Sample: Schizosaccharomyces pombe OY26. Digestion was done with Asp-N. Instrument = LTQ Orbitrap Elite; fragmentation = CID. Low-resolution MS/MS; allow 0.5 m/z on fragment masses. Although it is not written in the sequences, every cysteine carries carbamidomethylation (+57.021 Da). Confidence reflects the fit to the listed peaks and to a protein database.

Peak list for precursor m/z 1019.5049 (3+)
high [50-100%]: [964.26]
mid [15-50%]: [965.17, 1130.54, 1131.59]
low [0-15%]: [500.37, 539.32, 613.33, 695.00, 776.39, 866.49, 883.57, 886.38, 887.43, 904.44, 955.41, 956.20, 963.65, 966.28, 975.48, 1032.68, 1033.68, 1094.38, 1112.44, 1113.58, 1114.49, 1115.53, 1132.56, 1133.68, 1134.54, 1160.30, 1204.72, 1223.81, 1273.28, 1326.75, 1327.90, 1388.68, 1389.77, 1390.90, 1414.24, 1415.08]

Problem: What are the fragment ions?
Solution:
mz,ion
500.37,y4
613.33,y5 +I
776.39,y6 +Y
904.44,y7 +Q
975.48,y8 +A
1133.68,y10 +TG
1204.72,y11 +A
1388.68,y13 +PS
695.00,y13 2+
964.26,y18 2+
1130.54,b11
1326.75,b13 +PV
883.57,b17 2+
1414.24,b27 2+
886.38,y7-H2O
887.43,y7-NH3
1112.44,b11-H2O
1113.58,b11-NH3
955.41,y18-NH3 2+ or y18-H2O 2+
1032.68,b21-H2O 2+ or y9
1131.59,b11 isotope
1134.54,y10 isotope
1327.90,b13 isotope
1389.77,y13 isotope

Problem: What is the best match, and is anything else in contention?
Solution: {"DEKGGDINTTVPVINDPSATGAQYINRPN": "99%"}

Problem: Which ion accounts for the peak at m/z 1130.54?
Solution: m/z 1130.54 represents b11, namely the first 11 residues (DEKGGDINTTV), charge 1+.

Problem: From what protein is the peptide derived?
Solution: Casein kinase I homolog hhp1 (hhp1, P40235), residues 337 to 365.